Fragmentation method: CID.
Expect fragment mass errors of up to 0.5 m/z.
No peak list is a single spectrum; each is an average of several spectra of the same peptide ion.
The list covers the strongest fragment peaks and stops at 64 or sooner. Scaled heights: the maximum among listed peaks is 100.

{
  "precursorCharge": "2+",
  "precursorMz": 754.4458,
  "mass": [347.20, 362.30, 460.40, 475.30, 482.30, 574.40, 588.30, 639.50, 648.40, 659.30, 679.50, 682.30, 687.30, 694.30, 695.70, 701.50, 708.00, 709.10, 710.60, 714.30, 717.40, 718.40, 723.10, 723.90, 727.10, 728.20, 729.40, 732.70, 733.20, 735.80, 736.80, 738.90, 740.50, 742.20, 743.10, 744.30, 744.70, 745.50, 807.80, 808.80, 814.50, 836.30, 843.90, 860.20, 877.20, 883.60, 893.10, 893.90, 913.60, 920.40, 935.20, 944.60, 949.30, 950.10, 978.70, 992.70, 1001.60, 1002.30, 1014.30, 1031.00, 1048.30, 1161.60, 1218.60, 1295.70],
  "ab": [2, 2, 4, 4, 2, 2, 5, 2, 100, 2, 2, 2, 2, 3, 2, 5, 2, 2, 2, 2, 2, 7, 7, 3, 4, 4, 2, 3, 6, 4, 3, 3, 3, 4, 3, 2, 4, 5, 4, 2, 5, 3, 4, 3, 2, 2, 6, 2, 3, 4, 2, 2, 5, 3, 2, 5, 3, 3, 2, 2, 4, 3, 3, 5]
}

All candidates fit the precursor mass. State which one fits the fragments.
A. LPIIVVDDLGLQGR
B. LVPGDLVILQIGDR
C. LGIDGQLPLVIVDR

B

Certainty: near certain
Fragment annotation: 648.40 [y12^2]; 814.50 [y7]; 701.50 [y6]; 588.30 [y5]; 1295.70 [y12]; 460.40 [y4]; 1161.60 [b11]; 1218.60 [b12]; 694.30 [b7]; 913.60 [y8]; 347.20 [y3]; 482.30 [b5]